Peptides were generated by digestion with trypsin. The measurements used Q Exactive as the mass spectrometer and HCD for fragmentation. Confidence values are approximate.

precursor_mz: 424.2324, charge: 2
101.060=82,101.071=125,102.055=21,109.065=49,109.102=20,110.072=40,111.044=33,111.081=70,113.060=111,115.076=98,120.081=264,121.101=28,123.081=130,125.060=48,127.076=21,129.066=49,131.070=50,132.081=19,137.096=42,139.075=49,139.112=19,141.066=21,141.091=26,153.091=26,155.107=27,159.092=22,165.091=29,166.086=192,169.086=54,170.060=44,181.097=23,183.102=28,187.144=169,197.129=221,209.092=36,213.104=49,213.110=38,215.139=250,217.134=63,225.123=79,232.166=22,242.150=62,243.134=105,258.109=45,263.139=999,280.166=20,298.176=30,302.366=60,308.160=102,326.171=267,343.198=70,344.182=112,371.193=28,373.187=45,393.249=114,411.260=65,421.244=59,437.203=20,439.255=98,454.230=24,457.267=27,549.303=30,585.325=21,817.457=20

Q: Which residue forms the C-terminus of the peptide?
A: It is phenylalanine (F).

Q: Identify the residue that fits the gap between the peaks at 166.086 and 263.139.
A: The spacing comes out at 97.053. That corresponds to proline (P), residue mass 97.053.

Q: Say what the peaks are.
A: 101.071 imm Q | 102.055 a1 | 120.081 imm F | 166.086 y1 | 215.139 a2 | 225.123 b2-H2O | 242.150 LQ internal | 243.134 b2 | 263.139 y2 | 326.171 b3-H2O | 343.198 TLQ internal | 344.182 b3 | 373.187 y3-H2O | 439.255 b4-H2O | 457.267 b4 | 585.325 b5

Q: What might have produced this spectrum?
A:
1. ELTLQPF, 0.95

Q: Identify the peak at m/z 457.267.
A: Assignment for m/z 457.267: b4, i.e. the first 4 residues (ELTL), charge 1+.